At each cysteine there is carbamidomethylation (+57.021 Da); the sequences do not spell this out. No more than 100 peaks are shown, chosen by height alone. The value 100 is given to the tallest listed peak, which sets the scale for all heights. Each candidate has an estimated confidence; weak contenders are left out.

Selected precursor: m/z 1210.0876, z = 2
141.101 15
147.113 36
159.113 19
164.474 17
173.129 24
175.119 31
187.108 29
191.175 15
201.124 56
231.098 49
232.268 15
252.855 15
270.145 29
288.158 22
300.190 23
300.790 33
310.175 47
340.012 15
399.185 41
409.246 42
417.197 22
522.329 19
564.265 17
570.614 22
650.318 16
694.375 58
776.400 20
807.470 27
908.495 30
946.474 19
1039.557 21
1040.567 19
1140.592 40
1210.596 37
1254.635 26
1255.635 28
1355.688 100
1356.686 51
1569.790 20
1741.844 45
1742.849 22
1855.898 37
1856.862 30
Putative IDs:
1) SVTEFNGDTITNTMTLGDIVYK	confident
Intensity explained: 77%
Cleavages seen: 17 of 21
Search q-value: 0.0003
Precursor neutral mass: 2418.161 Da
Residues the ladder does not order: S1-V2, G7-D8, T9-I10, G17-D18
Fragment assignments: 1355.69 -> y12 | 694.38 -> y6 | 201.12 -> int(VT) | 1356.69 -> y12 13C | 231.10 -> int(TE) | 310.18 -> y2 | 1741.84 -> y16 | 409.25 -> y3 | 399.19 -> b4-H2O | 1140.59 -> y10 | 1855.90 -> y17 | 147.11 -> y1 | 908.50 -> y8 | 270.15 -> b3-H2O | 187.11 -> b2 | 1255.64 -> y11 13C | 807.47 -> y7 | 1254.64 -> y11 | 173.13 -> int(VT-CO) | 1742.85 -> y16 13C | 417.20 -> b4 | 288.16 -> b3 | 1039.56 -> y9 | 1569.79 -> y14 | 776.40 -> y14-H2O^2+ | 159.11 -> a2 | 1040.57 -> y9 13C | 522.33 -> y4 | 564.27 -> b5

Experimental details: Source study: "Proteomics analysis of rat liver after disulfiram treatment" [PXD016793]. The sample comes from Rattus norvegicus. Experimental condition: strain: Sprague-Dawley; material: liver; treatment: none (standard diet alone); dose: 0 mg/kg body weight; medium: standard diet; time: 12 weeks. The digesting enzyme was trypsin. Recorded with HCD fragmentation (instrument: Q Exactive).